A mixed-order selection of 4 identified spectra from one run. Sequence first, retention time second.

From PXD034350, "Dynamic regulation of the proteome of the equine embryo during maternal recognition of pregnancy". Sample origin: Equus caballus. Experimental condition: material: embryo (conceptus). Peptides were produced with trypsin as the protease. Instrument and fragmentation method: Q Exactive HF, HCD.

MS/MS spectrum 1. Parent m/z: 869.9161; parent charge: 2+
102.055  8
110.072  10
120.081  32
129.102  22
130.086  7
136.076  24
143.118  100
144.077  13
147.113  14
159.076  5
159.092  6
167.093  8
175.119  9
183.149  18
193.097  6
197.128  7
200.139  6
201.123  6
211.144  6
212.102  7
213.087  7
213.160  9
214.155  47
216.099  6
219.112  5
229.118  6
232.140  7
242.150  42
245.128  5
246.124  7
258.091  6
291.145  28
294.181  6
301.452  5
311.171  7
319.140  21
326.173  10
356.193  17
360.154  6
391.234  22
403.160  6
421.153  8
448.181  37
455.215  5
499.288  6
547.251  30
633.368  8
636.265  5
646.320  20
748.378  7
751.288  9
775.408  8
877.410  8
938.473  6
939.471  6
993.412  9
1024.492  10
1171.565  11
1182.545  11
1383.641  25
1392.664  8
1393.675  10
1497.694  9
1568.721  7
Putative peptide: (+57.02)-IANPDFFEDLEPFK (confidence 85%) / something unlisted (confidence 15%)
Peaks accounted for:
| m/z | ion |
|---|---|
| 147.113 | y1 |
| 294.181 | y2 |
| 391.234 | y3 |
| 633.368 | y5 |
| 748.378 | y6 |
| 1024.492 | y8 |
| 1171.565 | y9 |
| 1383.641 | y11 |
| 1497.694 | y12 |
| 1568.721 | y13 |
| 242.150 | b2 |
| 356.193 | b3 |
| 129.102 | y1-H2O |
| 130.086 | y1-NH3 |
| 143.118 | a1 |
| 214.155 | a2 |
| 201.123 | int. DL-CO |
| 212.102 | int. NP |
| 213.087 | int. PD |
| 229.118 | int. DL |
| 245.128 | int. PF |
| 360.154 | int. PDF |
| 455.215 | int. DLEP |
| 636.265 | int. PDFFE |
| 751.288 | int. PDFFED |
| 102.055 | E immonium |
| 120.081 | F immonium |
Eluted at 47.0 min

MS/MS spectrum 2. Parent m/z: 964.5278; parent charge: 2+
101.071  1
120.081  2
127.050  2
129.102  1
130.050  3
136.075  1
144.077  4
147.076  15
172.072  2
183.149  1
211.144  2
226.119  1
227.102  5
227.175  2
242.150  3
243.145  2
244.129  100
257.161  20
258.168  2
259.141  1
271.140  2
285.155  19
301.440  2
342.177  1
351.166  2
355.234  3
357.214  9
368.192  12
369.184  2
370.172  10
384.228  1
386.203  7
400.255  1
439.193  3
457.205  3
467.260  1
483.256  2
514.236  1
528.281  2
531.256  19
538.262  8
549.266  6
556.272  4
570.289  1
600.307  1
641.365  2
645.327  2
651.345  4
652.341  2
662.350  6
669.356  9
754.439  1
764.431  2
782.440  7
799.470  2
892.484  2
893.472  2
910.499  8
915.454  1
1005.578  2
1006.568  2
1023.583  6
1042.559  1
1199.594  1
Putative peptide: (+57.02)-NITYLPSGQSVLLQLPQ (confidence 90%)
Peaks accounted for:
| m/z | ion |
|---|---|
| 147.076 | y1 |
| 244.129 | y2 |
| 357.214 | y3 |
| 172.072 | b1 |
| 285.155 | b2 |
| 386.203 | b3 |
| 549.266 | b4 |
| 662.350 | b5 |
| 130.050 | y1-NH3 |
| 226.119 | y2-H2O |
| 227.102 | y2-NH3 |
| 467.260 | y4-H2O |
| 368.192 | b3-H2O |
| 531.256 | b4-H2O |
| 645.327 | b5-NH3 |
| 1199.594 | b11-H2O |
| 144.077 | a1 |
| 257.161 | a2 |
| 183.149 | int. LP-CO |
| 211.144 | int. LP |
| 227.175 | int. LL |
| 242.150 | int. LQ |
| 355.234 | int. LLQ |
| 370.172 | int. PSGQ |
| 457.205 | int. PSGQS |
| 556.272 | int. PSGQSV |
| 101.071 | Q immonium |
| 136.075 | Y immonium |
Eluted at 49.1 min

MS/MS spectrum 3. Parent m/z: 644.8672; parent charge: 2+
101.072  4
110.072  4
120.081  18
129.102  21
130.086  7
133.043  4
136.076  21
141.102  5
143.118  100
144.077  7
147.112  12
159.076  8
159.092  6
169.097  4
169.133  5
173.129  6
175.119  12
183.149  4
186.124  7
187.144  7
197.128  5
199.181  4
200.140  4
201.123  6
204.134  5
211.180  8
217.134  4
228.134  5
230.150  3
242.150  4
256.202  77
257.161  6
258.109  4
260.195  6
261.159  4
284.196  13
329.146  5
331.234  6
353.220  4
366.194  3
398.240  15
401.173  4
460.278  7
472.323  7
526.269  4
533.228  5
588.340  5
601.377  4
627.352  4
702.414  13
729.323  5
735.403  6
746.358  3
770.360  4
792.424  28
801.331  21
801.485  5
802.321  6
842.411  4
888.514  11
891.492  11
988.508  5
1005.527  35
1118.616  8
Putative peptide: (+57.02)-LLNVGFQEALK (confidence 85%) / something unlisted (confidence 15%)
Peaks accounted for:
| m/z | ion |
|---|---|
| 147.112 | y1 |
| 260.195 | y2 |
| 331.234 | y3 |
| 460.278 | y4 |
| 588.340 | y5 |
| 735.403 | y6 |
| 792.424 | y7 |
| 891.492 | y8 |
| 1005.527 | y9 |
| 1118.616 | y10 |
| 284.196 | b2 |
| 398.240 | b3 |
| 129.102 | y1-H2O |
| 130.086 | y1-NH3 |
| 988.508 | y9-NH3 |
| 143.118 | a1 |
| 256.202 | a2 |
| 200.140 | int. LN-CO |
| 228.134 | int. LN |
| 258.109 | int. QE |
| 329.146 | int. QEA |
| 101.072 | Q immonium |
| 120.081 | F immonium |
Eluted at 38.4 min

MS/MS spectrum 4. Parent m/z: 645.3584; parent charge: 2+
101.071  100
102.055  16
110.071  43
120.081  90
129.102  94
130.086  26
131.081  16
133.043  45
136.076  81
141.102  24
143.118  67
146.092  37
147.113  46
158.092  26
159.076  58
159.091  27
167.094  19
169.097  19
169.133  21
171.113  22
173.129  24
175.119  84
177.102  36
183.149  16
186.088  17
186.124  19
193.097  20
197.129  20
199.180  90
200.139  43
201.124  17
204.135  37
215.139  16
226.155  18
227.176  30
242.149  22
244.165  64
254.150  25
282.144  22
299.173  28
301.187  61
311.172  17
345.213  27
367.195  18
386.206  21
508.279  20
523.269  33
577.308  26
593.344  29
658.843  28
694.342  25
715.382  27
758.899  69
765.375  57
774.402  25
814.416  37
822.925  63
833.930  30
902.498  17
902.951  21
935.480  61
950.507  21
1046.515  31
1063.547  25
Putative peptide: LLQGIAE(+57.02)YTPK (confidence 90%)
Peaks accounted for:
| m/z | ion |
|---|---|
| 147.113 | y1 |
| 244.165 | y2 |
| 345.213 | y3 |
| 508.279 | y4 |
| 694.342 | y5 |
| 765.375 | y6 |
| 935.480 | y8 |
| 1063.547 | y9 |
| 227.176 | b2 |
| 129.102 | y1-H2O |
| 130.086 | y1-NH3 |
| 226.155 | y2-H2O |
| 1046.515 | y9-NH3 |
| 523.269 | y9-H2O²⁺ |
| 199.180 | a2 |
| 242.149 | int. GIA |
| 299.173 | int. LQG |
| 101.071 | Q immonium |
| 136.076 | Y immonium |
Eluted at 34.0 min